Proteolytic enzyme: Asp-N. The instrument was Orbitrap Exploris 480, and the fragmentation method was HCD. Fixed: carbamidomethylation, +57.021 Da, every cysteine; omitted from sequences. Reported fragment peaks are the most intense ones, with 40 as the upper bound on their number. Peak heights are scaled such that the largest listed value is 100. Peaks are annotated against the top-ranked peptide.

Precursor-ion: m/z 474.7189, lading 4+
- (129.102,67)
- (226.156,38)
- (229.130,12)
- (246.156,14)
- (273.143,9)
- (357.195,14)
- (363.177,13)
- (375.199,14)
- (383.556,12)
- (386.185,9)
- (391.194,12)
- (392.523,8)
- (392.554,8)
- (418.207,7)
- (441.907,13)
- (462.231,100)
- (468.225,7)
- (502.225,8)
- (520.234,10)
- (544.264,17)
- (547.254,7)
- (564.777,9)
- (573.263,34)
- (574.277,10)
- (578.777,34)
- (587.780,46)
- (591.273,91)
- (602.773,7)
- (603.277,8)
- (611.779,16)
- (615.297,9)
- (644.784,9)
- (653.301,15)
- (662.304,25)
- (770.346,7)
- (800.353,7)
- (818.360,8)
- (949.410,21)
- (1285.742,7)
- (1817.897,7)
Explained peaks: 226.156: b2; 229.130: y2-NH3; 246.156: y2; 357.195: b3; 363.177: b9³⁺; 375.199: y3; 462.231: y4; 502.225: internal-ESER; 544.264: b9²⁺; 547.254: y9²⁺; 578.777: b10-H2O²⁺; 587.780: b10²⁺; 591.273: y5; 602.773: y10-H2O²⁺; 603.277: y10-H2O²⁺+i; 611.779: y10²⁺; 644.784: b11-NH3²⁺; 653.301: b11²⁺; 662.304: y11²⁺; 770.346: y13²⁺
ID: PKMSETERQSMESERA [confident, 99%]
Modifications: none | Elemental formula: C74H126N24O30S2 | Calculated mass: 1894.8513 Da | Mass error: -2.5 ppm | Share of listed intensity explained: 64% | Bond coverage: 11 of 15 | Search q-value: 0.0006 | Precursor neutral mass: 1894.846 Da